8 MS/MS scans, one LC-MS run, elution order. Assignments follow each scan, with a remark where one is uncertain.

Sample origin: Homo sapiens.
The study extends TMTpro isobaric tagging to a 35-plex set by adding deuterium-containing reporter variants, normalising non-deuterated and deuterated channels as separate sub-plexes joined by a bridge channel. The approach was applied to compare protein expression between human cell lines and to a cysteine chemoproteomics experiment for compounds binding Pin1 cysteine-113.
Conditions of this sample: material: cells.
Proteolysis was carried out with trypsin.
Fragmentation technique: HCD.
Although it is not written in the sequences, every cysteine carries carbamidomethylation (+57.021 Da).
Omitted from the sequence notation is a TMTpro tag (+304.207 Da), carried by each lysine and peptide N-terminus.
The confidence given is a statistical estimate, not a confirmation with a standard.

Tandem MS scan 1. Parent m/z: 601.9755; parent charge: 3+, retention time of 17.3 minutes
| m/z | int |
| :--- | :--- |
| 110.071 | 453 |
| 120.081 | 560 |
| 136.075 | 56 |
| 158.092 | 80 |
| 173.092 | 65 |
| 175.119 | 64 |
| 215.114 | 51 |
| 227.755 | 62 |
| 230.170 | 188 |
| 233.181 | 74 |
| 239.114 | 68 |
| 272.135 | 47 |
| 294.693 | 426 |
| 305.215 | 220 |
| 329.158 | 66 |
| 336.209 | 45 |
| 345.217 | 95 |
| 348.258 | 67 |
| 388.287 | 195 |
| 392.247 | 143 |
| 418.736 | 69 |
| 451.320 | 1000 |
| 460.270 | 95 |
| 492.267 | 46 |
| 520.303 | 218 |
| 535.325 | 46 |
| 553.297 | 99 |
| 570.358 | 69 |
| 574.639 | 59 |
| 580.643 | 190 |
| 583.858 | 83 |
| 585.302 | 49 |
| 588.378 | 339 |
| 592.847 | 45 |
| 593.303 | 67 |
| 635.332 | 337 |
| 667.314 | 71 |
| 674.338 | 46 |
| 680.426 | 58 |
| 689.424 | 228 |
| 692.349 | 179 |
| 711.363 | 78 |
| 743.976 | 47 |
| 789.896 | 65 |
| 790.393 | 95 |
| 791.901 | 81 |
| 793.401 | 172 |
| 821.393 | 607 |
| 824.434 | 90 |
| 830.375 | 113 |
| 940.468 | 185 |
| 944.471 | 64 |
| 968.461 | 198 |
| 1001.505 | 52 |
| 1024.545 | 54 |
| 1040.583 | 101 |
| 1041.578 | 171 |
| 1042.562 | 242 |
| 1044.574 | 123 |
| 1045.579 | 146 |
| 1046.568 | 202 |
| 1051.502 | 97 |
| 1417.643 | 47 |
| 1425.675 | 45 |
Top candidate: SQN(+0.98)GEFM(+15.99)THK
Certainty: 99%
Other candidates: none close
Protein match: Caldesmon (CALD1, Q05682)
Residues: 493-502
Explained peaks: 110.071 (Imm-H); 120.081 (Imm-F); 239.114 (int(TH)); 294.693 (y2²⁺); 305.215 (tag ion); 336.209 (y3-H2O²⁺); 345.217 (y3²⁺); 392.247 (b1); 418.736 (y4²⁺); 451.320 (y1); 460.270 (y5-CH4SO²⁺); 492.267 (y5²⁺); 520.303 (b2); 553.297 (y7-CH4SO²⁺); 580.643 (prec-CH4SO³⁺); 585.302 (y7²⁺); 588.378 (y2); 635.332 (b3); 674.338 (b4-H2O); 689.424 (y3); 692.349 (b4); 793.401 (a5); 821.393 (b5); 940.468 (a6); 968.461 (b6); 1051.502 (b7-CH4SO)

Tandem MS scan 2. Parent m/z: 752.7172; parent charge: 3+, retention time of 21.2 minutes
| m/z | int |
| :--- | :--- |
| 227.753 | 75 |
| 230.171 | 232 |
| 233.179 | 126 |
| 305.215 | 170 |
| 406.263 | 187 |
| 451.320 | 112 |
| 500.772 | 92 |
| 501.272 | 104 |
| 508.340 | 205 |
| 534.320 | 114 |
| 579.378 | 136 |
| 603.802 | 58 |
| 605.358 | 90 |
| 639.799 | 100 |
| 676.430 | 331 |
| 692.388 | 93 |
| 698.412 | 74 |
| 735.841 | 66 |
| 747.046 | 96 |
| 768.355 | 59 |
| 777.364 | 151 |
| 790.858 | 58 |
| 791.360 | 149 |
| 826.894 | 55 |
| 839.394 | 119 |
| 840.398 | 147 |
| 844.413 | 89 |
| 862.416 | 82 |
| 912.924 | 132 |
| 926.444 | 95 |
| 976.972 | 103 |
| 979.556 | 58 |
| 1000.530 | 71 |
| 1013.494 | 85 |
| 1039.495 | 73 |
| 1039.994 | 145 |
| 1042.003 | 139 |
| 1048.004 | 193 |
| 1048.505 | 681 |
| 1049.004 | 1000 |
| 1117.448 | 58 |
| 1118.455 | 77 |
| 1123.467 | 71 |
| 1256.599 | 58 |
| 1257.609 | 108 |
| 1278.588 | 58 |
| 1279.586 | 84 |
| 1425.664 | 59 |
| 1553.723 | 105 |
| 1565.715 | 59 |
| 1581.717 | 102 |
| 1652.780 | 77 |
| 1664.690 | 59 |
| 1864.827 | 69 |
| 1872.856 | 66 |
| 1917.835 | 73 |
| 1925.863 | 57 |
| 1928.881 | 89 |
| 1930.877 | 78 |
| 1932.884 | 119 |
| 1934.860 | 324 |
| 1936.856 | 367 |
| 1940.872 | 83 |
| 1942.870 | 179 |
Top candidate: none found

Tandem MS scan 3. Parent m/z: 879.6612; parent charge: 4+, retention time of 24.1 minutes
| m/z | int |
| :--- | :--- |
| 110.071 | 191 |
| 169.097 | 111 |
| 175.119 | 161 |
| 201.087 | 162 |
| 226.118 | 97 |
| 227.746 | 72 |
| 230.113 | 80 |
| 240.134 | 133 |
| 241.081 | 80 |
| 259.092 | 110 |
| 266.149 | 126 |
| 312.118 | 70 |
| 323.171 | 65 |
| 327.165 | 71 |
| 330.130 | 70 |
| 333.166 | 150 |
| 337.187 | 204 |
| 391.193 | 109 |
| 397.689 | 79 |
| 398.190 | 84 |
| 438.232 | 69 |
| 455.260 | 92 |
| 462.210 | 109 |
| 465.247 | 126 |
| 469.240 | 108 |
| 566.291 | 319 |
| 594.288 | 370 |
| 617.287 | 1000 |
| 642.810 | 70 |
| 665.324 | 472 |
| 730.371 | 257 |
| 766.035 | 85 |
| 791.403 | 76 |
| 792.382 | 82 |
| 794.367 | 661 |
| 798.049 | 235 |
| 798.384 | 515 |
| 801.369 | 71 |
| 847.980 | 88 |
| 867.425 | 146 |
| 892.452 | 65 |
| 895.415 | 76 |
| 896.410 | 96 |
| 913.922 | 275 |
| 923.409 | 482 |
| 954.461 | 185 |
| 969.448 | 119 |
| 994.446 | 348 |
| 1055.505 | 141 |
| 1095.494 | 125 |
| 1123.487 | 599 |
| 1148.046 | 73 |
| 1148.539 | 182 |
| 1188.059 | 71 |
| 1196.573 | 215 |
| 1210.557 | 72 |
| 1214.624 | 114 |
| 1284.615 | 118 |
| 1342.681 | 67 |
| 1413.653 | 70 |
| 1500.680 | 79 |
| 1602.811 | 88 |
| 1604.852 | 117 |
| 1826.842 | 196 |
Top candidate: CEAEEAEPPAATQPQTSETQTSHLPESER isolated at M+1
Certainty: 99%
Other candidates: none close
Protein match: Apoptotic chromatin condensation inducer in the nucleus (ACIN1, Q9UKV3)
Residues: 733-761
Explained peaks: 110.071 (Imm-H); 169.097 (int(PA)); 175.119 (y1); 201.087 (int(EA)); 226.118 (int(QP)); 230.113 (int(TQ)); 240.134 (int(PAA)); 241.081 (int(EE-H2O)); 259.092 (int(EE)); 266.149 (int(PPA)); 312.118 (int(EAE-H2O)); 327.165 (int(TQP)); 330.130 (int(EAE)); 337.187 (int(PPAA)); 391.193 (y3); 438.232 (int(PPAAT)); 465.247 (b1); 469.240 (int(PAATQ)); 566.291 (a2); 594.288 (b2); 617.287 (y5); 642.810 (y11²⁺); 665.324 (b3); 730.371 (y6); 794.367 (b4); 798.049 (y22³⁺); 798.384 (y22³⁺ iso1); 801.369 (y14²⁺); 867.425 (y7); 895.415 (a5); 913.922 (y16²⁺); 923.409 (b5); 954.461 (y8); 969.448 (y17-NH3²⁺); 994.446 (b6); 1055.505 (y9); 1095.494 (a7); 1123.487 (b7); 1148.046 (y21²⁺); 1148.539 (y21²⁺ iso1); 1188.059 (y22-NH3²⁺); 1196.573 (y22²⁺); 1284.615 (y11); 1413.653 (y12); 1500.680 (y13); 1826.842 (y16)

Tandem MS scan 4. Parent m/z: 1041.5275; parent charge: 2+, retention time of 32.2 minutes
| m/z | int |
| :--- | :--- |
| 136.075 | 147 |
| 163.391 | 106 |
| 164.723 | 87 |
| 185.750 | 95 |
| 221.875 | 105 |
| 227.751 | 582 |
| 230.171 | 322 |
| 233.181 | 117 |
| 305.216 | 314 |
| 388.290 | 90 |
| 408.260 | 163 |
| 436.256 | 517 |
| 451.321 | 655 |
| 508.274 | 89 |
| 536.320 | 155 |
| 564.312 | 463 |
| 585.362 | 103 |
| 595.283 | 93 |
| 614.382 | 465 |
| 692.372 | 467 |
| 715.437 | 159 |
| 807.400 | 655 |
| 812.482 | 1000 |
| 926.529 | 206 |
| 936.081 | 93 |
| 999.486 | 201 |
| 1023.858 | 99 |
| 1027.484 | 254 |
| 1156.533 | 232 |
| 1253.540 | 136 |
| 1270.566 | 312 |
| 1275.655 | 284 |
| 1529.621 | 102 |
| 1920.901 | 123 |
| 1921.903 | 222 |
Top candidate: MQQN(+0.98)GYENPTYK
Certainty: 99%
Other candidates: none close
Protein match: Amyloid-beta precursor protein (APP, P05067)
Residues: 752-763
Explained peaks: 136.075 (Imm-Y); 305.216 (tag ion); 408.260 (a1); 436.256 (b1); 451.321 (y1); 536.320 (a2); 564.312 (b2); 614.382 (y2); 692.372 (b3); 715.437 (y3); 807.400 (b4); 812.482 (y4); 926.529 (y5); 999.486 (a6); 1027.484 (b6); 1156.533 (b7); 1253.540 (b8-NH3); 1270.566 (b8); 1275.655 (y8)

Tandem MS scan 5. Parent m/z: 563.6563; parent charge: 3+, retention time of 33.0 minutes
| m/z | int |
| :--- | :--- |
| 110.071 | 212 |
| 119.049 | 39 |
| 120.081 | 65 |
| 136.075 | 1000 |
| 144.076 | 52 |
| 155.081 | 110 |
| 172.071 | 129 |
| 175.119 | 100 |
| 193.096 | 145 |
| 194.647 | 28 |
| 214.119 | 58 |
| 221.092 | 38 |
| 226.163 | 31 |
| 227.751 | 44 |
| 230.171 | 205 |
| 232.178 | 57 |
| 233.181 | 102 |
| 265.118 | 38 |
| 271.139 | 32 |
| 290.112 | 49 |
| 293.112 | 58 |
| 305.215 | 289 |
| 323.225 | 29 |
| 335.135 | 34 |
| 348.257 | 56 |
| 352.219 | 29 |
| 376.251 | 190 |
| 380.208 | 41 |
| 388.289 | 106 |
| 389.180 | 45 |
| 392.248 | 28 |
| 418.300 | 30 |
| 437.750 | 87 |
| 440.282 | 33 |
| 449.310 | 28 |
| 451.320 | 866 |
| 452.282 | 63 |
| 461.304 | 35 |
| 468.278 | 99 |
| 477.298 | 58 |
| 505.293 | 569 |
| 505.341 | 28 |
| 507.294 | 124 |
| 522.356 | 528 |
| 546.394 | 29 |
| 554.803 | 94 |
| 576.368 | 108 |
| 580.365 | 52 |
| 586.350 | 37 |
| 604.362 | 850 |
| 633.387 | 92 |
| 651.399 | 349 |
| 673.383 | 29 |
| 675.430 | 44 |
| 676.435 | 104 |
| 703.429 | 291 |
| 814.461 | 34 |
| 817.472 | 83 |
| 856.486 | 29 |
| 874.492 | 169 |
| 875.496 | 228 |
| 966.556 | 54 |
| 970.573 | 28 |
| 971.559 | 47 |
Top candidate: AEVVNGYEAK isolated at M+1
Certainty: 99%
Other candidates: none close
Protein match: Ankyrin repeat domain-containing protein 13A (ANKRD13A, Q8IZ07)
Residues: 258-267
Explained peaks: 136.075 (Imm-Y); 144.076 (int(NG-CO)); 172.071 (int(NG)); 193.096 (int(GY-CO)); 214.119 (int(VN)); 221.092 (int(GY)); 226.163 (y1²⁺); 265.118 (int(YE-CO)); 271.139 (int(VNG)); 293.112 (int(YE)); 305.215 (tag ion); 335.135 (int(NGY)); 348.257 (a1); 376.251 (b1); 451.320 (y1); 477.298 (a2); 505.293 (b2); 522.356 (y2); 576.368 (a3); 586.350 (b3-H2O); 604.362 (b3); 633.387 (y3-H2O); 651.399 (y3); 703.429 (b4); 814.461 (y4); 817.472 (b5); 856.486 (b6-H2O); 874.492 (b6); 875.496 (b6 iso1)

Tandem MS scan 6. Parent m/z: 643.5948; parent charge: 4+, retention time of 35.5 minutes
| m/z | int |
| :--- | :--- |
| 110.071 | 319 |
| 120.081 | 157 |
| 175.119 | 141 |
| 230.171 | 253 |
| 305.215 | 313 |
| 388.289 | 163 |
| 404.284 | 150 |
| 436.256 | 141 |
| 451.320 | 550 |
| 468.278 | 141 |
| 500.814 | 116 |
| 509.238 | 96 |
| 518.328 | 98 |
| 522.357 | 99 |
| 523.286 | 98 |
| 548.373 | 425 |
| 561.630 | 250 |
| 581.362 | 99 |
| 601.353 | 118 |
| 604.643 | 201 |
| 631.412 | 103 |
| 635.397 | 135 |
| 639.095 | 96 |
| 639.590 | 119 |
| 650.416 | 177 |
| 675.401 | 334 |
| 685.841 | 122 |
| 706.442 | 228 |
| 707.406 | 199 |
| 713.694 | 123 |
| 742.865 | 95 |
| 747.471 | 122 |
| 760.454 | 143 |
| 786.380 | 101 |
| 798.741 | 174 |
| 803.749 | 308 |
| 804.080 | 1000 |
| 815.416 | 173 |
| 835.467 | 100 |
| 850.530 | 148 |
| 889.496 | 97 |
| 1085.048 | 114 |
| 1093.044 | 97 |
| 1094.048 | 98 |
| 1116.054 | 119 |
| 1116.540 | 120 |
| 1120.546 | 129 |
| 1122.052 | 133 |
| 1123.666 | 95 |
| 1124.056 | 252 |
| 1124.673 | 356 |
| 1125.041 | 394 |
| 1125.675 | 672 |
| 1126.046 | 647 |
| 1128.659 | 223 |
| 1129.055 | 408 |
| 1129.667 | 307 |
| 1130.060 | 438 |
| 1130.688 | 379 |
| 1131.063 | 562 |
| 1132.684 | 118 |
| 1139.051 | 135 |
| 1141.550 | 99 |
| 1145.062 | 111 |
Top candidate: VNLEESSGVENSPAGARPK with a sodium ion in place of a proton (+21.982 Da); the site is not settled
Certainty: 90%
Other candidates: none close
Protein match: Sec1 family domain-containing protein 1 (SCFD1, Q8WVM8)
Residues: 292-310
Explained peaks: 305.215 (tag ion); 404.284 (b1); 451.320 (y1); 500.814 (y7²⁺); 518.328 (b2); 548.373 (y2); 561.630 (y14³⁺); 601.353 (y9²⁺); 604.643 (y15³⁺); 631.412 (b3); 639.095 (prec-H2O⁴⁺); 760.454 (b4); 889.496 (b5)

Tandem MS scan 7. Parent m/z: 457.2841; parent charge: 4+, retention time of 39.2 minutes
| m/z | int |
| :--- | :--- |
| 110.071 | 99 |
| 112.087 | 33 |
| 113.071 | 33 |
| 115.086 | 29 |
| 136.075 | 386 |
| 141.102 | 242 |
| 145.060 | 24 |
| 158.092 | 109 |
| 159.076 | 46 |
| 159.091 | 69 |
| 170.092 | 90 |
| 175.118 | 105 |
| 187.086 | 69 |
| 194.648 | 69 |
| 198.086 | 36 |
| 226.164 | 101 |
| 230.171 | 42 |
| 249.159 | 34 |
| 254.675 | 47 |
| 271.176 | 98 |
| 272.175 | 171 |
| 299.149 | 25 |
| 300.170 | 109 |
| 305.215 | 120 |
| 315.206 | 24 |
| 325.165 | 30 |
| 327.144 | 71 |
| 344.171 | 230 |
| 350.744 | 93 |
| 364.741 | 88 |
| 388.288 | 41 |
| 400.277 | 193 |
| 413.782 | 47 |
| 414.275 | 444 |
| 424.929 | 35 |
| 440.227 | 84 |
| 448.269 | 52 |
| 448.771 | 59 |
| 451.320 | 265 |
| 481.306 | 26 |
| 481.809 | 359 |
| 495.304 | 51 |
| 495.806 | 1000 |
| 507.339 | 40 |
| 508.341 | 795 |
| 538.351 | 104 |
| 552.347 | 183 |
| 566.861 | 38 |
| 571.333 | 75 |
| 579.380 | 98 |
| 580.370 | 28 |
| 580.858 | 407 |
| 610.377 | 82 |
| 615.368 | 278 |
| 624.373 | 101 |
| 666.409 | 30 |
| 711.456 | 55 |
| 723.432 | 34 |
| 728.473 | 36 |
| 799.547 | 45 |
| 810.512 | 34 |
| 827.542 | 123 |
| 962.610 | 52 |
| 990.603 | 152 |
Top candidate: RPAVVYIGSAGK
Certainty: 99%
Other candidates: none close
Protein match: Probable ATP-dependent RNA helicase DDX23 (DDX23, Q9BUQ8)
Residues: 623-634
Explained peaks: 112.087 (Imm-R-NH3); 136.075 (Imm-Y); 145.060 (int(GS)); 159.076 (int(SA)); 226.164 (y1²⁺); 254.675 (y2²⁺); 271.176 (b2-NH3²⁺); 305.215 (tag ion); 315.206 (b3²⁺); 364.741 (b4²⁺); 414.275 (b5²⁺); 451.320 (y1); 495.806 (b6²⁺); 508.341 (y2); 552.347 (b7²⁺); 579.380 (y3); 580.858 (b8²⁺); 615.368 (b9-H2O²⁺); 624.373 (b9²⁺); 666.409 (y4); 723.432 (y5); 728.473 (b4); 799.547 (a5); 810.512 (b5-NH3); 827.542 (b5); 962.610 (a6); 990.603 (b6)

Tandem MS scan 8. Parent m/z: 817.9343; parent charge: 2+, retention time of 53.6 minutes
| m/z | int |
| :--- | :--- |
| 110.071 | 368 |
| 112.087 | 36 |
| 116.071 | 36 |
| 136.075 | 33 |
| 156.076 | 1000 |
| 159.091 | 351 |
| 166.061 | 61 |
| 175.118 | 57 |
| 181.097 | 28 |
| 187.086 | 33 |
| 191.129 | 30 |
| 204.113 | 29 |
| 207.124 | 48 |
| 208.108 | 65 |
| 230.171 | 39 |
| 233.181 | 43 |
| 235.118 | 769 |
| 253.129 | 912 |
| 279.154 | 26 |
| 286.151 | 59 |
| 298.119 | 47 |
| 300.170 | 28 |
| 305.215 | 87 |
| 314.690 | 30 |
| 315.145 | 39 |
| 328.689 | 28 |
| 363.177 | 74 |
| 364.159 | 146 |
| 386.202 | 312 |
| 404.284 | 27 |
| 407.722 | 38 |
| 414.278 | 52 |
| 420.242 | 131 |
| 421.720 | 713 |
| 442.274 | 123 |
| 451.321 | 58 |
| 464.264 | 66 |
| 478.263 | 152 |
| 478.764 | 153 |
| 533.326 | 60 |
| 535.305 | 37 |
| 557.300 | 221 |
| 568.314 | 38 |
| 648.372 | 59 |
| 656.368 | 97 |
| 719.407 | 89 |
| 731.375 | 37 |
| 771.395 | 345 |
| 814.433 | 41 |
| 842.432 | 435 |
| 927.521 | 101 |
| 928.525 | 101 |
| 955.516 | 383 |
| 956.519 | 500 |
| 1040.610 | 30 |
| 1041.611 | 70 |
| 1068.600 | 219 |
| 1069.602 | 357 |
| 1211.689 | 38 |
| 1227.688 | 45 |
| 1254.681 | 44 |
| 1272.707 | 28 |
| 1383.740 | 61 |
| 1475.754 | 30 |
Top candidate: HDVDALLWQPH
Certainty: 99%
Other candidates: none close
Protein match: NudC domain-containing protein 1 (NUDCD1, Q96RS6)
Residues: 459-469
Explained peaks: 110.071 (Imm-H); 156.076 (y1); 159.091 (Imm-W); 235.118 (y2-H2O); 253.129 (y2); 300.170 (int(LW)); 305.215 (tag ion); 315.145 (int(WQ)); 363.177 (y3-H2O); 364.159 (y3-NH3); 414.278 (a1); 421.720 (b5²⁺); 442.274 (b1); 478.263 (b6²⁺); 478.764 (b6²⁺ iso1); 557.300 (b2); 656.368 (b3); 771.395 (b4); 814.433 (a5); 842.432 (b5); 927.521 (a6); 928.525 (a6 iso1); 955.516 (b6); 1040.610 (a7); 1068.600 (b7); 1254.681 (b8)